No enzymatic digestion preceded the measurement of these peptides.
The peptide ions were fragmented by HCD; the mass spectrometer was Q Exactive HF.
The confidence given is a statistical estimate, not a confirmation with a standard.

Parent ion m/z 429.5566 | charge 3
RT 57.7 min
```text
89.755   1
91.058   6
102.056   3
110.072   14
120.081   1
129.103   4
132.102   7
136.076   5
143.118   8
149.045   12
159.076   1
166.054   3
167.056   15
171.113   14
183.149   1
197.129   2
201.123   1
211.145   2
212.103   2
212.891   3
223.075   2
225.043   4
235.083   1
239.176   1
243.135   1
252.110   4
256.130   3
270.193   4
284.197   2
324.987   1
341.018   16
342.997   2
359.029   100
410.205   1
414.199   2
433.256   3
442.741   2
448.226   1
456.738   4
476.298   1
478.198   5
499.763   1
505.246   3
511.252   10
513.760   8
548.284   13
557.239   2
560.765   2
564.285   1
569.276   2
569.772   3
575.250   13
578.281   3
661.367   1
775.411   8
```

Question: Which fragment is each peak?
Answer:
- 132.102: y1 +I
- 270.193: b2 +RL
- 433.256: b3 +Y
- 548.284: b4 +D
- 661.367: b5 +L
- 775.411: b6 +N
- 456.738: b7(2+) +H
- 513.760: b8(2+) +N
- 578.281: b9(2+) +E
- 243.135: y2-18
- 448.226: b7-17(2+)
- 505.246: b8-17(2+)
- 569.276: b9-18(2+)
- 569.772: b9-17(2+)
- 102.056: Imm-E
- 110.072: Imm-H
- 136.076: Imm-Y

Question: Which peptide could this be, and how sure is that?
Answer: RLYDLNHNEI (prob. 99%)

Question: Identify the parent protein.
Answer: U5 small nuclear ribonucleoprotein 200 kDa helicase (SNRNP200, O75643), residues 1152 to 1161.